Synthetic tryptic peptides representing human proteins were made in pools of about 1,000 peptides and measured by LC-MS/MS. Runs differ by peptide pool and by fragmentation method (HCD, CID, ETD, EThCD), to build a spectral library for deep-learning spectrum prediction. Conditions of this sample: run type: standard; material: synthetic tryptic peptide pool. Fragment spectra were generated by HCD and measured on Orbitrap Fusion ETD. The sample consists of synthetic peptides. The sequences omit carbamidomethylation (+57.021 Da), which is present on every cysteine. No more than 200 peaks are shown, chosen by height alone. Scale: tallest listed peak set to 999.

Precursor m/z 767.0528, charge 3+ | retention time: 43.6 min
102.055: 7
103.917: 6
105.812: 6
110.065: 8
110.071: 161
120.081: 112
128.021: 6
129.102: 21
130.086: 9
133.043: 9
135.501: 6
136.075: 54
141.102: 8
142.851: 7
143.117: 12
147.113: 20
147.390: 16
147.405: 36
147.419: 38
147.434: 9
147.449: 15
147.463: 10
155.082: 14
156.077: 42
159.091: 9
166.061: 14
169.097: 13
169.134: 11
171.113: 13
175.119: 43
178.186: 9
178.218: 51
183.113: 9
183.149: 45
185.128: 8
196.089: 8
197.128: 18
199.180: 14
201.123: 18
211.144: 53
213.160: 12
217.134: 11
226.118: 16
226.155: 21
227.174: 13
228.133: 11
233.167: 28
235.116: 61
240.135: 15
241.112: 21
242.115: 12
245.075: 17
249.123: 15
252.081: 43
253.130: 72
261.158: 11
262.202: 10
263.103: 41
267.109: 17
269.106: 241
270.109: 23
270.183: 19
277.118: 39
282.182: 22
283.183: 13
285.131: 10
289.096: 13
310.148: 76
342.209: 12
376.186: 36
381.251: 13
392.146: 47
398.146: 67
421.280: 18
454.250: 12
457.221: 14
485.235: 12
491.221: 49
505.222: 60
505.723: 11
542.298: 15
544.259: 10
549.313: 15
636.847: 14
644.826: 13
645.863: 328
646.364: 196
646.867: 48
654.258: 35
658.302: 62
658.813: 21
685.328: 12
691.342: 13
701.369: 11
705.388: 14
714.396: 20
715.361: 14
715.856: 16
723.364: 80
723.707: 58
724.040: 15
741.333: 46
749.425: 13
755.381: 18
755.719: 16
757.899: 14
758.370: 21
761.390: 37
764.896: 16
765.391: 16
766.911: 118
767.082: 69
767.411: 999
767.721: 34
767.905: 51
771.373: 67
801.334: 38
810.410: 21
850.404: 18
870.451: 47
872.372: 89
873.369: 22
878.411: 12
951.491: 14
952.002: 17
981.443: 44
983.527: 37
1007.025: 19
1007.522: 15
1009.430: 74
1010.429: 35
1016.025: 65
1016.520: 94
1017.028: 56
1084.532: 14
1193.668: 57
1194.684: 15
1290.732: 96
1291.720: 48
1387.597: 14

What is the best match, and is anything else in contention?
MHEQQFAHPPLLVLNSFGPH - very high

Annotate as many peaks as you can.
102.06 (immonium E); 110.07 (immonium H); 120.08 (immonium F); 155.08 (internal-GP); 156.08 (y1); 183.15 (internal-PL-CO); 199.18 (internal-LL-CO); 211.14 (internal-PL); 213.16 (internal-LV); 227.17 (internal-LL); 228.13 (internal-LN); 235.12 (y2-H2O); 241.11 (a2); 253.13 (y2); 267.11 (internal-HE); 269.11 (b2); 270.11 (b2 13C); 310.15 (y3); 398.15 (b3); 421.28 (internal-PPLL); 457.22 (y4); 505.22 (b8^2+); 505.72 (b8^2+ 13C); 544.26 (y5); 636.85 (y12-H2O^2+); 645.86 (y12^2+); 646.36 (y12^2+ 13C); 646.87 (y12^2+ 13C2); 654.26 (b5); 658.30 (y6); 658.81 (b11^2+); 705.39 (y13-H2O^2+); 714.40 (y13^2+); 715.36 (b12^2+); 715.86 (b12^2+ 13C); 723.36 (y19^3+); 723.71 (y19^3+ 13C); 724.04 (y19^3+ 13C2); 761.39 (precursor-NH3^3+); 764.90 (b13^2+); 765.39 (b13^2+ 13C); 771.37 (y7); 801.33 (b6); 870.45 (y8); 872.37 (b7); 873.37 (b7 13C); 951.49 (y17^2+); 952.00 (y17^2+ 13C); 981.44 (a8); 983.53 (y9); 1007.03 (y18-H2O^2+); 1007.52 (y18-H2O^2+ 13C); 1009.43 (b8); 1010.43 (b8 13C); 1016.03 (y18^2+); 1016.52 (y18^2+ 13C); 1017.03 (y18^2+ 13C2); 1084.53 (y19^2+); 1193.67 (y11); 1194.68 (y11 13C); 1290.73 (y12); 1291.72 (y12 13C)